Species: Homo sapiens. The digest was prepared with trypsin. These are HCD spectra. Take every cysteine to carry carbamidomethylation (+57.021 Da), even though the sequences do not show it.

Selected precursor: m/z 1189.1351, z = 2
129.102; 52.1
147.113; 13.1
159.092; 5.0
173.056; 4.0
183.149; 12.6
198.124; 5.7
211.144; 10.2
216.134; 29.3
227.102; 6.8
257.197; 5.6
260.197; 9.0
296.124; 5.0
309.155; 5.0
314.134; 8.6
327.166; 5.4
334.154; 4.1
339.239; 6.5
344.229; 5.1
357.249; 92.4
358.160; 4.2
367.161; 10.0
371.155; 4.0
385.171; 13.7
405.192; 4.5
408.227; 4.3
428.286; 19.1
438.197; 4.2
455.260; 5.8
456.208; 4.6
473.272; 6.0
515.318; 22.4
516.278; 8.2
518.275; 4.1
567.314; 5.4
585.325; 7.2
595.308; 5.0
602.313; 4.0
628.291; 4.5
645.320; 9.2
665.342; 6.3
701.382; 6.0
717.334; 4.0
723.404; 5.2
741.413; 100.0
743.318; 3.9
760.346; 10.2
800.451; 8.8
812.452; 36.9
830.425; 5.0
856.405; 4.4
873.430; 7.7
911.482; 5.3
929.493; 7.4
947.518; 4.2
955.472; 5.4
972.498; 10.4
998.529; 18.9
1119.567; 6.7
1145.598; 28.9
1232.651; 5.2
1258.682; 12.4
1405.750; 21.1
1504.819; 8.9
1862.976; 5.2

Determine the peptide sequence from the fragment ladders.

Precursor record: m/z 1189.1351 | charge 2+ | neutral mass 2376.256 Da.

The y-ion series, read from the C-terminus, with a start of 19.018 (water plus a proton):
y1 147.113: +128.095 = K
y2 260.197: +113.084 = L/I
y3 357.249: +97.052 = P
y4 428.286: +71.037 = A
y5 515.318: +87.032 = S
y7 741.413: +226.095 = maybe E + P; order not shown
y8 812.452: +71.039 = A
y9 998.529: +186.077 = W
y10 1145.598: +147.069 = F
y11 1258.682: +113.084 = L/I
y12 1405.750: +147.068 = F
y13 1504.819: +99.069 = V
Gap from the last y ion to MH+: 872.44 = a gap, left open

b series, N-terminal end first, starting from the mass of a proton (1.007):
b ion 173.056: +172.049 = maybe D + G; order not shown
b ion 516.278: +343.222 = a gap, left open
b ion 645.320: +129.042 = E
b ion 760.346: +115.026 = D
b ion 873.430: +113.084 = L/I
b ion 972.498: +99.068 = V
b ion 1119.567: +147.069 = F
b ion 1232.651: +113.084 = L/I

These singly charged ions give only part of the sequence: [172.049][343.222]EDLVFLFWA[226.095]SAPLK. Read L as L or I.

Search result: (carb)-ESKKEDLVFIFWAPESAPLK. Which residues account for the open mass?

172.049 = (carb)-E (calculated 172.048)
343.222 = SKK (calculated 343.222)
226.095 = PE (calculated 226.095)
Whole peptide: calculated 2376.237 Da, measured 2376.256.

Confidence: very likely, 95%
Matched peaks:
y1-H2O	129.10
y1	147.11
Imm-W	159.09
b1	173.06
int PL-CO	183.15
int SK-H2O	198.12
int PL	211.14
int SK	216.13
int PE	227.10
int KK	257.20
y2	260.20
int PES-H2O	296.12
int PES	314.13
int FW	334.15
y3-H2O	339.24
int SKK	344.23
y3	357.25
int EDL	358.16
b3-NH3	371.16
int APES	385.17
int FWA	405.19
int FIF	408.23
y4	428.29
int SKKE	473.27
y5	515.32
b4	516.28
int IFWA	518.28
int PESAPL	595.31
b5-NH3	628.29
b5	645.32
y7-H2O	723.40
y7	741.41
b6-NH3	743.32
b6	760.35
y14-H2O^2	800.45
y8	812.45
b7-NH3	856.41
b7	873.43
b8-NH3	955.47
b8	972.50
y9	998.53
b9	1119.57
y10	1145.60
b10	1232.65
y11	1258.68
y12	1405.75
y13	1504.82